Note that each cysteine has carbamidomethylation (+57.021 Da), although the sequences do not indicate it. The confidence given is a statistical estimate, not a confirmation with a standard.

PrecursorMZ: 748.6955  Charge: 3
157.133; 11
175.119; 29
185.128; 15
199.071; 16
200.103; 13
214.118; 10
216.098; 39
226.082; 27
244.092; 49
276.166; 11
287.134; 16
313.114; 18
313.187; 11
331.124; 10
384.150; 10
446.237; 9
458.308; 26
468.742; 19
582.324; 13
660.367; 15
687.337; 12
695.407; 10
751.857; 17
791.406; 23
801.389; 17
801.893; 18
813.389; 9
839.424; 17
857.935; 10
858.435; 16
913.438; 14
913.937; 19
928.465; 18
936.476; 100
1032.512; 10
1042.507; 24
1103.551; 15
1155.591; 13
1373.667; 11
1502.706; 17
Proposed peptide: NESAQLVESMLNHMSDALVR
Confidence: 99%
Lower-ranked matches: none in contention
Theoretical neutral mass: 2243.0675 Da | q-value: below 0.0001 | Stretches of unproven order: N1-E2, A4-Q5, S9-M10, S15-D16, A17-V19
Matched peaks: {"y1 +R": 175.12, "y4 +ALV": 458.31, "y6 +SD": 660.37, "y7 +M": 791.41, "y8 +H": 928.47, "y9 +N": 1042.51, "y10 +L": 1155.59, "y12 +SM": 1373.67, "y12^2+": 687.34, "y13 +E": 1502.71, "y13^2+": 751.86, "y14^2+ +V": 801.39, "y15^2+ +L": 857.94, "b2 +NE": 244.09, "b3 +S": 331.12, "b2-H2O": 226.08, "b3-H2O": 313.11, "b4-H2O": 384.15, "a2": 216.10, "int AL-CO": 157.13, "int AL": 185.13, "int AQ": 200.10, "int SAQ": 287.13, "int AQL": 313.19, "y14^2+ isotope": 801.89, "y15^2+ isotope": 858.44}

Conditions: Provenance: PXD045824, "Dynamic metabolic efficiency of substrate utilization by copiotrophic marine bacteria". Organisms in this study: Alteromonas macleodii and Ruegeria pomeroyi DSS-3. The sample: strain: DSS-3; material: cells; medium: acetate. Proteins were digested with trypsin. Instrument for these spectra: Orbitrap Fusion.